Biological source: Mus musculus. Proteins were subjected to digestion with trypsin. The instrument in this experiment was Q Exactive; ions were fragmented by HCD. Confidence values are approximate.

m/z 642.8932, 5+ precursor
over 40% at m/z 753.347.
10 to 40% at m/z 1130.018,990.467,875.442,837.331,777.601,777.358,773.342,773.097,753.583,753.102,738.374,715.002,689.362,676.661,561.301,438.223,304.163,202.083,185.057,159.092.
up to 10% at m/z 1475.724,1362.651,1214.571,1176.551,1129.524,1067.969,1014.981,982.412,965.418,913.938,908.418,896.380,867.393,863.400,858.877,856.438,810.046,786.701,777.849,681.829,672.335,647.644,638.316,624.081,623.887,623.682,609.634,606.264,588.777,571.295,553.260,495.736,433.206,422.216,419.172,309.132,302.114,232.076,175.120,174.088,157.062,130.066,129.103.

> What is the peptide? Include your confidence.
- SNGGGHLC[+57.0215]AVDDSNDHVLSVWDWQKEER, probability 99%

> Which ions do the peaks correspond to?
159.092: Imm-W
174.088: a2
175.120: y1
185.057: b2-NH3
202.083: b2
232.076: internal-C[+57.0215]A
302.114: internal-WD
304.163: y2
309.132: internal-GGGH
419.172: b9-NH3++
433.206: y3
438.223: y6++
495.736: y7++
561.301: y4
571.295: y13+++
588.777: y8++
606.264: b7-NH3
609.634: y14+++
638.316: y9++
647.644: y15+++
672.335: y5-NH3
676.661: y16+++
681.829: y10++
689.362: y5
715.002: y17+++
738.374: y11++
753.347: y18+++
810.046: y20+++
837.331: b9-NH3
856.438: y13++
863.400: y21+++
875.442: y6
913.938: y14++
990.467: y7
1129.524: y18++
1130.018: y18++ isotope
1176.551: y8
1214.571: y20++
1362.651: y10
1475.724: y11

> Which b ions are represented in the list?
b2.